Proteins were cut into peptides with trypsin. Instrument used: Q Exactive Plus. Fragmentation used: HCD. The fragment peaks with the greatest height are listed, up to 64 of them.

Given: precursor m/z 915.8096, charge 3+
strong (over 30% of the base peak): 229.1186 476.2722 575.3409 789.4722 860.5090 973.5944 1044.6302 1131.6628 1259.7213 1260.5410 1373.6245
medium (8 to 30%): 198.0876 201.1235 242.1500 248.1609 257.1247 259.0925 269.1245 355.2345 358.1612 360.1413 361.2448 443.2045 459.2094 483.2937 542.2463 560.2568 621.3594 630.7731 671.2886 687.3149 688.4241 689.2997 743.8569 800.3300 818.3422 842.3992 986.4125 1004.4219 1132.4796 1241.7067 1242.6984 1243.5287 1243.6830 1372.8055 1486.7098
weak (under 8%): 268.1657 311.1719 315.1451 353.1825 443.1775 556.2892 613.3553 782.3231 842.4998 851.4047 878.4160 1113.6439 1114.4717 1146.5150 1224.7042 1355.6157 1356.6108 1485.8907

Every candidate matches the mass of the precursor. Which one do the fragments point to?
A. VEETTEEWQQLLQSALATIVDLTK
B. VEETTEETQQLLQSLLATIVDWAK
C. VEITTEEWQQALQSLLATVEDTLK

Result: A, VEETTEEWQQLLQSALATIVDLTK.

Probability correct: 99%
Peak identities: 201.1235 -> a2 | 229.1186 -> b2 | 242.1500 -> internal-QL | 248.1609 -> y2 | 257.1247 -> internal-QQ | 259.0925 -> internal-EE | 315.1451 -> internal-WQ | 355.2345 -> internal-QLL | 358.1612 -> b3 | 360.1413 -> internal-EET | 361.2448 -> y3 | 443.2045 -> internal-WQQ | 459.2094 -> b4 | 476.2722 -> y4 | 483.2937 -> internal-QQLL | 542.2463 -> b5-H2O | 556.2892 -> internal-WQQL | 560.2568 -> b5 | 575.3409 -> y5 | 621.3594 -> y12-H2O^2 | 671.2886 -> b6-H2O | 688.4241 -> y6 | 689.2997 -> b6 | 789.4722 -> y7 | 800.3300 -> b7-H2O | 818.3422 -> b7 | 842.4998 -> y8-H2O | 860.5090 -> y8 | 973.5944 -> y9 | 986.4125 -> b8-H2O | 1004.4219 -> b8 | 1044.6302 -> y10 | 1113.6439 -> y11-H2O | 1114.4717 -> b9-H2O | 1131.6628 -> y11 | 1132.4796 -> b9 | 1241.7067 -> y12-H2O | 1242.6984 -> y12-NH3 | 1259.7213 -> y12 | 1260.5410 -> b10 | 1355.6157 -> b11-H2O | 1356.6108 -> b11-H2O 13C | 1372.8055 -> y13 | 1373.6245 -> b11 | 1485.8907 -> y14 | 1486.7098 -> b12